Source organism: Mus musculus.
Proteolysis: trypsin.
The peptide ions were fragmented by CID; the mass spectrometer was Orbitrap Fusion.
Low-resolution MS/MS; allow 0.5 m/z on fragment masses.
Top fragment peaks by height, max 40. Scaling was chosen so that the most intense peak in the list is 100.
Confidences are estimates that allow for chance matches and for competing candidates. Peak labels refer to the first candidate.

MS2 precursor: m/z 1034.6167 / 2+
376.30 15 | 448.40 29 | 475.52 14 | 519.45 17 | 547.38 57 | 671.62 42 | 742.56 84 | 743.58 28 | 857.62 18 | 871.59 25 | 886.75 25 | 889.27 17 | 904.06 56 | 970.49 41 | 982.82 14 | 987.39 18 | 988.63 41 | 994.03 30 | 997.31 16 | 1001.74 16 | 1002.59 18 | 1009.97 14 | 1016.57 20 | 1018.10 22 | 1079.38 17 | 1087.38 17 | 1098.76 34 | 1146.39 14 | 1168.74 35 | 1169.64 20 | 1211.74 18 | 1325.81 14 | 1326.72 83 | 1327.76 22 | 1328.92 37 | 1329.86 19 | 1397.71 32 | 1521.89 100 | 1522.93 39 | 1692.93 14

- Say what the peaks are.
  376.30 y1
475.52 y2
671.62 y4
742.56 y5
857.62 y6
1098.76 y8
1325.81 y10
1521.89 y12
448.40 b2
547.38 b3
871.59 b6
1211.74 b9
1326.72 b10
1397.71 b11
1692.93 b14
519.45 a3
970.49 y7 or b7
1327.76 b10 isotope
1522.93 y12 isotope

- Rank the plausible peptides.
  (+229.16)-SMVPVQVQLDAPVVK(+229.16) (0.99)

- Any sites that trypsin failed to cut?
  No site was missed.

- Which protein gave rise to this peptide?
  Regulator of chromosome condensation (Rcc1, Q8VE37), residues 162 to 176.

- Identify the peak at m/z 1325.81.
  mz=1325.81; ion=y10; description=the last 10 residues (QVQLDAPVVK), charge 1+